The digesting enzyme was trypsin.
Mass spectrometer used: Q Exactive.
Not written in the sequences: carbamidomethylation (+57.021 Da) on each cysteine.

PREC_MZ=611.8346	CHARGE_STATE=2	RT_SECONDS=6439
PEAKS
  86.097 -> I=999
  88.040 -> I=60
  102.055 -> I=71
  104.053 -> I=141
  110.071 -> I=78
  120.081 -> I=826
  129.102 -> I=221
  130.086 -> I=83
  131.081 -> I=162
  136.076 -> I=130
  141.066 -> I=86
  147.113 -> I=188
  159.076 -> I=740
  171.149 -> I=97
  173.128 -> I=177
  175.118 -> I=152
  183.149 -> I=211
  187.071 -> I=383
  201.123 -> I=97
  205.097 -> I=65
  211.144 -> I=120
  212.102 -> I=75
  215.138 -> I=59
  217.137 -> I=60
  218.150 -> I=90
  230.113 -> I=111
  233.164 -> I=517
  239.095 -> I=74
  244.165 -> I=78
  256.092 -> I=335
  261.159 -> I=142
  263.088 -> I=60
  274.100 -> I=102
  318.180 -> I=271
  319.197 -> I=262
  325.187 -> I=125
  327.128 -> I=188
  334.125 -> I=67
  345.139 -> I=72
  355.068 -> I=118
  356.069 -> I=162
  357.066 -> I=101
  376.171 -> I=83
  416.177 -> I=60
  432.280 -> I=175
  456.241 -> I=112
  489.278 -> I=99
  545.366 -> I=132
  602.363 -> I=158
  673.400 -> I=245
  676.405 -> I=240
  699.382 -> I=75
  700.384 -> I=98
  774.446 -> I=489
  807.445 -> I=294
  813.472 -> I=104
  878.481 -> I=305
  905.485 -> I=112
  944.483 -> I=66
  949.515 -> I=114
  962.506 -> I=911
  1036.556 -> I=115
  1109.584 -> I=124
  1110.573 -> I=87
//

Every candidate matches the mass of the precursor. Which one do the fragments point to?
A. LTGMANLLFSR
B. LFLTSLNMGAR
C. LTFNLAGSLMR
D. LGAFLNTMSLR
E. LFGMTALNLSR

Best fit: E
b and y ions matched to peaks: 3 for A, 4 for B, 3 for C, 2 for D and 10 for E.

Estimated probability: 99%
Annotated peaks: 86.097: L/I immonium, 104.053: M immonium, 120.081: F immonium, 173.128: LS-CO internal, 175.118: y1, 201.123: LS internal, 205.097: FG internal, 233.164: a2, 261.159: b2, 318.180: b3, 489.278: y4, 602.363: y5, 673.400: y6, 774.446: y7, 905.485: y8, 944.483: b9-NH3, 962.506: y9, 1109.584: y10
Apparently also in the isolation window: DASAAMMLLTAK/2 at m/z 611.81, with 147.113: y1, 187.071: b2, 218.150: y2, 319.197: y3, 345.139: b4, 416.177: b5, 432.280: y4, 545.366: y5, 676.405: y6, 807.445: y7, 878.481: y8, 949.515: y9, 1036.556: y10